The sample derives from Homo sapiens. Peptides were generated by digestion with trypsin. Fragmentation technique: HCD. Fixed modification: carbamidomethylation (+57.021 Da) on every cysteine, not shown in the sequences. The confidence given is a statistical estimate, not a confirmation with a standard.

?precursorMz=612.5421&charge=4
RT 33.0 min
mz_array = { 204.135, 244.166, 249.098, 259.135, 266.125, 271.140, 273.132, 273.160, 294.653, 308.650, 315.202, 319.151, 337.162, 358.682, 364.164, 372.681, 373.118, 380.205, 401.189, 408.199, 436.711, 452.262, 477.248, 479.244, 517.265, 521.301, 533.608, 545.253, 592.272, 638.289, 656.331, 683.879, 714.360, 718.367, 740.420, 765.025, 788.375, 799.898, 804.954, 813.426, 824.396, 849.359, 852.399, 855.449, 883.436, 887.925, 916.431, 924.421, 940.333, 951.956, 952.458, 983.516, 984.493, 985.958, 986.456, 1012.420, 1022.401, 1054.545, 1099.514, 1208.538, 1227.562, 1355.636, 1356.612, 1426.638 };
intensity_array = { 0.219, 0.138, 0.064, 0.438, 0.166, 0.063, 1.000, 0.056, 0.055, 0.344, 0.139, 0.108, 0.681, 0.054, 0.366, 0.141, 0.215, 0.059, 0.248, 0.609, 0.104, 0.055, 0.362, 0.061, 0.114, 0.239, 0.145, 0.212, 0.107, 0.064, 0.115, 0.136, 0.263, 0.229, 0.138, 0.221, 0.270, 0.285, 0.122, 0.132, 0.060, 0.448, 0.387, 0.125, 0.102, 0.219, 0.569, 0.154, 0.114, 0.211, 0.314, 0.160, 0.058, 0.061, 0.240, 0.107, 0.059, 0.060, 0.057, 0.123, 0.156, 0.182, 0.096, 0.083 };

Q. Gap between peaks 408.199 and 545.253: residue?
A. The match is histidine (H): gap 137.054, residue mass 137.059.

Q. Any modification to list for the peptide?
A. None to report.

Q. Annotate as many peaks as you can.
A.
| m/z | ion |
|---|---|
| 204.135 | y2 |
| 249.098 | b2-NH3 |
| 266.125 | b2 |
| 271.140 | int(QAA) |
| 273.132 | b5++ |
| 308.650 | b6++ |
| 319.151 | b3-H2O |
| 337.162 | b3 |
| 364.164 | y3 |
| 372.681 | b8++ |
| 373.118 | int(PCD) |
| 380.205 | a4 |
| 401.189 | b9++ |
| 408.199 | b4 |
| 436.711 | b10++ |
| 477.248 | y4 |
| 479.244 | b16+++ |
| 517.265 | a5 |
| 533.608 | b17+++ |
| 545.253 | b5 |
| 592.272 | y5 |
| 718.367 | b16++ |
| 788.375 | y14++ |
| 799.898 | b17++ |
| 849.359 | y7 |
| 852.399 | y16++ |
| 887.925 | y17++ |
| 916.431 | y18++ |
| 951.956 | y19++ |
| 952.458 | y19++ isotope |
| 985.958 | b20++ |
| 986.456 | b12 |
| 1012.420 | y8 |
| 1208.538 | y10 |

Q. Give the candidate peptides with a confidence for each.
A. HQAAHAGAGAGGPRPVYPCDLCGK
Match probability: 0.99

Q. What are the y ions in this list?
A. y2, y3, y4, y5, y7, y8, y10, y14, y16, y17, y18 and y19.

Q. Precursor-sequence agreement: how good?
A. Compared with the calculated m/z (612.5418), the error amounts to +0.4 ppm.

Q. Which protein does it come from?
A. Zinc finger protein 865 (ZNF865, P0CJ78), residues 425 to 448.